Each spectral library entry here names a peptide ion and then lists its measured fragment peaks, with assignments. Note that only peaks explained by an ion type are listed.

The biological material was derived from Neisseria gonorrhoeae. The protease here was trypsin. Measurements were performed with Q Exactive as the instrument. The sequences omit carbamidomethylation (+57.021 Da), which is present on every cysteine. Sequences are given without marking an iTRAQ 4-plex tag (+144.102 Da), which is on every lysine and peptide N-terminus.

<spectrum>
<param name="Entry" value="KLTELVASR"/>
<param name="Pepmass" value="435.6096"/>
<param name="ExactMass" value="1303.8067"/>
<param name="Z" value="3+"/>
<moz>760.480 389.310 417.306 545.344 1304.813 432.255 613.428 333.188 674.384 530.393 175.119 603.445 145.109 775.427 502.394 873.565 631.437 158.092 245.124 316.161 888.515 656.371 231.097 742.471 262.150 215.139 326.170 344.181 185.164 243.133 213.160 315.177 203.102 171.113 197.129 159.076 112.087 284.197</moz>
<int>100 87 75 66 66 60 52 43 37 35 34 33 29 29 29 26 26 21 20 18 12 12 11 11 9 9 6 6 5 5 5 4 4 4 3 3 3 2</int>
<ion>"b4" "a1" "b1" "y5" "precursor" "y4" "b3-H2O" "y3" "y6" "b2" "y1" "a3" "cleaved tag" "y7" "a2" "b5" "b3" "y1-NH3" "y2-NH3" "y3-NH3" "y8" "y6-H2O" "internal-TE" "b4-H2O" "y2" "internal-LT" "internal-LTE-H2O" "internal-LTE" "internal-LV-CO" "internal-EL" "internal-LV" "y3-H2O" "internal-TE-CO" "internal-VA" "internal-LT-H2O" "internal-AS" "immonium R-NH3" "internal-LVA"</ion>
</spectrum>
Est. probability: 0.99

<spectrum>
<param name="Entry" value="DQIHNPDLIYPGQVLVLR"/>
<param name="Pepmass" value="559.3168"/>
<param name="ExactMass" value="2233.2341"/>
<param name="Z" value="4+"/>
<moz>964.465 752.380 1077.539 638.342 500.357 599.424 881.556 136.076 784.505 501.280 1190.632 1049.555 387.271 175.119 388.194 610.341 283.140 727.484 213.087 110.072 947.433 145.109 213.160 185.165 1162.641 849.428 271.177 326.171 288.203 327.130 767.482 155.081 473.284 710.463 260.137 158.092 252.110 285.156 371.168 864.530 212.103 185.092</moz>
<int>100 54 48 25 23 19 17 16 15 13 12 11 10 9 9 9 8 7 7 7 7 5 5 5 5 5 5 4 4 4 4 3 3 3 3 2 2 2 2 2 2 1</int>
<ion>"b7" "b5" "b8" "b4" "y4" "y5" "y8" "immonium Y" "y7" "b3" "b9" "a8" "y3" "y1" "b2" "a4" "internal-PGQ" "y6" "internal-PD" "immonium H" "b7-NH3" "cleaved tag" "internal-VL" "internal-VL-CO" "a9" "b6" "y2-NH3" "internal-PDL" "y2" "internal-NPD" "y7-NH3" "internal-PG" "a3" "y6-NH3" "b1" "y1-NH3" "internal-HN" "internal-GQV" "b2-NH3" "y8-NH3" "internal-NP" "internal-PD-CO"</ion>
</spectrum>
Est. probability: 0.99

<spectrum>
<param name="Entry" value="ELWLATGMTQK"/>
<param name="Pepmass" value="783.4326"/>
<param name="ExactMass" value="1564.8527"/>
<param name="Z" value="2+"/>
<moz>880.468 387.235 573.316 274.151 291.214 809.432 993.552 545.320 145.109 708.382 520.321 686.399 1179.634 246.158 419.273 402.247 757.434 651.361 272.173 359.242 401.263 862.459 159.091 658.402 300.170 863.447 1162.597 791.420 975.547 792.402 502.314 915.505 840.476 774.920 690.372 897.488 290.118</moz>
<int>100 87 77 75 67 66 60 51 48 46 44 42 40 31 21 20 19 13 13 10 10 9 8 6 5 5 5 5 4 4 3 3 3 2 2 2 2</int>
<ion>"y7" "b2" "b3" "b1" "y1" "y6" "y8" "a3" "cleaved tag" "y5" "y3" "b4" "y9" "a1" "y2" "y2-NH3" "b5" "y4" "internal-LW-CO" "a2" "y2-H2O" "y7-H2O" "immonium W" "a4" "internal-LW" "y7-NH3" "y9-NH3" "y6-H2O" "y8-H2O" "y6-NH3" "y3-H2O" "b7" "b6-H2O" "precursor-NH3^2" "y5-H2O" "b7-H2O" "internal-TGM"</ion>
</spectrum>
Est. probability: 0.99

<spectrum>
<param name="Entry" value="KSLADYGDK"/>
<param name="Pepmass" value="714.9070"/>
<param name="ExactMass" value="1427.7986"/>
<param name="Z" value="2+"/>
<moz>1428.805 291.214 803.487 626.327 1138.599 1012.507 812.390 145.109 994.502 688.461 925.469 741.355 463.261 406.242 617.422 417.305 589.428 705.900 504.339</moz>
<int>100 28 22 18 16 9 6 5 5 4 4 3 3 3 3 2 2 2 1</int>
<ion>"precursor" "y1" "b5" "y4" "b8" "y8" "y6" "cleaved tag" "y8-H2O" "b4" "y7" "y5" "y3" "y2" "b3" "b1" "a3" "precursor-H2O^2" "b2"</ion>
</spectrum>
Est. probability: 0.99

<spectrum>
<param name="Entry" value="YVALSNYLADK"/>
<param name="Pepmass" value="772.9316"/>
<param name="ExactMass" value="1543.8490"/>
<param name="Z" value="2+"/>
<moz>291.215 478.279 954.501 308.173 145.109 407.242 1138.623 1544.853 477.280 590.363 1067.585 406.243 1237.688 753.426 280.178 867.468 792.436 660.385 365.146 450.284 379.248 678.396 202.082 136.076 1254.653 936.490 1121.606 185.129 250.119 850.450 297.155 278.114 315.166 1220.663 1049.569 274.189</moz>
<int>100 99 60 60 49 46 45 41 40 35 34 28 27 22 17 17 14 11 9 9 8 8 7 6 5 3 3 3 3 3 2 2 2 2 2 2</int>
<ion>"y1" "b3" "y7" "b1" "cleaved tag" "b2" "y9" "precursor" "y3" "y4" "y8" "y2" "y10" "y5" "a1" "y6" "b6" "b5-H2O" "internal-SNY" "a3" "a2" "b5" "internal-SN" "immonium Y" "b10" "y7-H2O" "b9-H2O" "internal-AL" "internal-NY-CO" "y6-NH3" "internal-LSN-H2O" "internal-NY" "internal-LSN" "y10-NH3" "y8-H2O" "y1-NH3"</ion>
</spectrum>
Est. probability: 0.99

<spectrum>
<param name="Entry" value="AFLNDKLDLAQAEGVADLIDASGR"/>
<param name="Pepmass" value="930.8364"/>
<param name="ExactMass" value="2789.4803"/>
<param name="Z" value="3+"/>
<moz>1205.672 1517.851 1389.796 1073.556 917.467 390.208 731.405 1273.642 1202.607 846.430 145.108 659.880 120.081 175.119 705.368 216.146 476.299 229.118 887.977 1717.933 618.319 188.151 505.236 363.216 1585.806 1472.746 1401.694 1016.542 545.831 448.306 1184.586 794.947 616.341 1090.656 590.346 489.290 158.092</moz>
<int>100 45 43 40 33 31 30 24 21 18 18 15 13 12 10 9 8 7 7 7 7 6 5 5 3 3 3 3 3 3 3 3 3 2 2 2 2</int>
<ion>"b8" "b11" "b10" "y11" "y9" "y4" "y7" "y13" "y12" "y8" "cleaved tag" "b9^2" "immonium F" "y1" "b5" "b1" "b3" "internal-LD" "b14^2" "b13" "y6" "a1" "y5" "b2" "y16" "y15" "y14" "y10" "b7^2" "a3" "y12-H2O" "b12^2" "internal-DKLD" "b7" "b4" "b6^2" "y1-NH3"</ion>
</spectrum>
Est. probability: 0.99